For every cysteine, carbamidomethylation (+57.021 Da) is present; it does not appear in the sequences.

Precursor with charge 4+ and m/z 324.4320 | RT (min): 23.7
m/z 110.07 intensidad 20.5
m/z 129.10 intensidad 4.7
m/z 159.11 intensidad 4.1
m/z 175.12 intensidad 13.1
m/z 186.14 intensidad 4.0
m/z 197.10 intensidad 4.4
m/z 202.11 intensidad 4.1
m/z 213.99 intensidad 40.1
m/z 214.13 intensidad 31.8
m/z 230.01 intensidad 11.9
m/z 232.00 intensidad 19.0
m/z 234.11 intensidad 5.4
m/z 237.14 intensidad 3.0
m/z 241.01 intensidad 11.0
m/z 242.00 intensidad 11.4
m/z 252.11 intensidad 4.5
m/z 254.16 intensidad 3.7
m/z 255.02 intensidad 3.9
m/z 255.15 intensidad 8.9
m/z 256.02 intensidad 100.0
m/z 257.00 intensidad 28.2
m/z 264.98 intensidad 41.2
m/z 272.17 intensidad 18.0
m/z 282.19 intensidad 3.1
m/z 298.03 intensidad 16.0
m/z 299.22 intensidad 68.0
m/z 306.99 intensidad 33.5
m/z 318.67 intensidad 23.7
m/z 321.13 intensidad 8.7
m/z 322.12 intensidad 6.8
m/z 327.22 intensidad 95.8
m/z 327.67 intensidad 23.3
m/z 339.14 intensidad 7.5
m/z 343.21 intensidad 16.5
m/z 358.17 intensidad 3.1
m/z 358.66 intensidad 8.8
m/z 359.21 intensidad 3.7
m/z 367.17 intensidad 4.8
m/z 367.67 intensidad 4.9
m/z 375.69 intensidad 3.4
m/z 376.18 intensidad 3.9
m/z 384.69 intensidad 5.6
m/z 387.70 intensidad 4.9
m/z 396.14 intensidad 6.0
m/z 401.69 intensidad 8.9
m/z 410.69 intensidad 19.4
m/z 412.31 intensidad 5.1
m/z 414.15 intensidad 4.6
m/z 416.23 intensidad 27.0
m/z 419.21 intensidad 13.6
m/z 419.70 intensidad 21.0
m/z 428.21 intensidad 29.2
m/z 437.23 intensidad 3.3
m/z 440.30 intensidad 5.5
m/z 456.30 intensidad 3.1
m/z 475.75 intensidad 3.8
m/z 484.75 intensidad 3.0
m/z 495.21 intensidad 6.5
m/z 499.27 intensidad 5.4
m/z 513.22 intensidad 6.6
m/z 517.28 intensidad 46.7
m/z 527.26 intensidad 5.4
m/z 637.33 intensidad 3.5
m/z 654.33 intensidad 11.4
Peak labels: 175.12: y1 | 272.17: y2 | 359.21: y3 | 416.23: y4 | 517.28: y5 | 654.33: y6 | 327.67: y6^2 | 384.69: y7^2 | 428.21: y8^2 | 484.75: y9^2 | 214.13: b2 | 327.22: b3 | 440.30: b4 | 254.16: y2-H2O | 255.15: y2-NH3 | 499.27: y5-H2O | 318.67: y6-H2O^2 | 375.69: y7-H2O^2 | 376.18: y7-NH3^2 | 419.21: y8-H2O^2 | 419.70: y8-NH3^2 | 475.75: y9-H2O^2 | 197.10: b2-NH3 | 186.14: a2 | 299.22: a3 | 412.31: a4 | 252.11: int. NH | 321.13: int. SNH-H2O | 339.14: int. SNH | 110.07: imm. H
Putative peptide: RGLLSNHTGSPR
ID confidence: very strong
Modifications: none
Molecular formula: C53H91N21O17
Mass error: +6.7 ppm
Share of listed intensity explained: 53%
Backbone bonds with an ion: 10 of 11
Organism: Homo sapiens
Observed mass: 1293.699 Da
Stretches of unproven order: R1-G2

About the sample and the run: The sample was prepared from Homo sapiens. Digestion of the proteins employed trypsin. The peptide ions were fragmented by HCD.